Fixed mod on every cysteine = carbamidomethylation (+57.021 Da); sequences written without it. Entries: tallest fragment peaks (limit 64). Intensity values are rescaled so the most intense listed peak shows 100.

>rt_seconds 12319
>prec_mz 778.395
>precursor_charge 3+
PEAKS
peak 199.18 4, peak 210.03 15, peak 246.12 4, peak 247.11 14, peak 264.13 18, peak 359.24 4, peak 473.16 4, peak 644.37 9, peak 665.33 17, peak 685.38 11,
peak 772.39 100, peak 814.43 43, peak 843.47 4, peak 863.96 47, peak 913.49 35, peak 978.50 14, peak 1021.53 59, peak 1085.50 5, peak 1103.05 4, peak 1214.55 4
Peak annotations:
| m/z | ion |
|---|---|
| 359.24 | y3 +ALR |
| 644.37 | y6 +GLD |
| 843.47 | y8 +AQ |
| 685.38 | y12^2 |
| 814.43 | y14^2 +EE |
| 863.96 | y15^2 +V |
| 913.49 | y16^2 +V |
| 1021.53 | y18^2 +SE |
| 1103.05 | y19^2 +Y |
| 264.13 | a2 |
| 772.39 | precursor-18^3 |
Call: QYSEVVEEERQLAQGLDALR [0.90]
Modifications: none
Elemental formula: C99H161N29O36
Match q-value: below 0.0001
Protein match: phosphoenolpyruvate--protein phosphotransferase (ptsP, Q88CN5)
Protein positions: 412-431
Observed mass: 2332.163 Da
Order not shown by the fragments: S3-E4, E9-L12, A13-Q14, G15-D17, A18-R20

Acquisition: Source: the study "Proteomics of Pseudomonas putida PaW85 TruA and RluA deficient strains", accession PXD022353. The biological material was derived from Pseudomonas putida KT2440. Conditions of this sample: strain: PaW85 (KT2440 isogenic); material: whole cells; genotype: truA deletion; medium: M9 glucose + casamino acids; time: mid-log phase. Protein cleavage by trypsin. The data come from LTQ Orbitrap XL.